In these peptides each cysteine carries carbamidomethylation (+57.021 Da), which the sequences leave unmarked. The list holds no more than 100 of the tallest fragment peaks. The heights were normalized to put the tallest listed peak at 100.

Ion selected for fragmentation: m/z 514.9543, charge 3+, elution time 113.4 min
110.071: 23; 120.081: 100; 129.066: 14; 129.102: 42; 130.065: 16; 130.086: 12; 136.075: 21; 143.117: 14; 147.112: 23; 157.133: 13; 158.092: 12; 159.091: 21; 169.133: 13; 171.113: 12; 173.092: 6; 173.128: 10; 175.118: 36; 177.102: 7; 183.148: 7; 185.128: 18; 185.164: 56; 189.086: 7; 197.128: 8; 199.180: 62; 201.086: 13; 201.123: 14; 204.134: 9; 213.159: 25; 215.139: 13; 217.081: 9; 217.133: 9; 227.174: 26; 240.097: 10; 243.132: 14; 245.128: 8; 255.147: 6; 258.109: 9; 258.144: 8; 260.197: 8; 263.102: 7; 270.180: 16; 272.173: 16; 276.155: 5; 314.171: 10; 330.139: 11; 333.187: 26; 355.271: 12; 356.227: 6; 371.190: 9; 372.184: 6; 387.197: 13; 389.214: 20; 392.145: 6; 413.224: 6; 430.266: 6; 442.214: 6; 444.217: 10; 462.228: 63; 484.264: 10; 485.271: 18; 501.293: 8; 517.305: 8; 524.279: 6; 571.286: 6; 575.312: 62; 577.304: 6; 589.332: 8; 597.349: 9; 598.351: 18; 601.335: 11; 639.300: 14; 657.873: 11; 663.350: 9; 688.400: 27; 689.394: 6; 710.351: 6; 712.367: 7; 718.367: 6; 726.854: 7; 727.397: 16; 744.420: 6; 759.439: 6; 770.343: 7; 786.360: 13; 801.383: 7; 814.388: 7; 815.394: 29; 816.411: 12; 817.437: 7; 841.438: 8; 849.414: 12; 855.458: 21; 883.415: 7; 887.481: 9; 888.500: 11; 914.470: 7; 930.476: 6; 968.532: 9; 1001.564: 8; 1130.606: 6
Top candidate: KVQELEQLIESAR
Confidence: 99%
Mods: none; Error: -0.2 ppm; Intensity explained: 23%; Bond coverage: 9 of 12; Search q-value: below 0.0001; Protein match: Small G protein signaling modulator 1 (Sgsm1, Q8BPQ7); Species: Mus musculus; Stretches of unproven order: K1-Q3, S11-A12
Peak annotations: 462.228 -> y4, 575.312 -> y5, 175.118 -> y1, 688.400 -> y6, 333.187 -> y3, 855.458 -> b7, 598.351 -> b5, 485.271 -> b4, 727.397 -> b6, 158.092 -> y1-NH3, 444.217 -> y4-H2O, 371.190 -> int QEL, 968.532 -> b8, 356.227 -> b3

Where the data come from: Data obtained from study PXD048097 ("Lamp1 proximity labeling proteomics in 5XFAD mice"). Sample source (organism): Mus musculus. Sample details: treatment: proximity labeling with Lamp1 bait. The proteins were cleaved with trypsin. Acquisition: HCD on Q Exactive.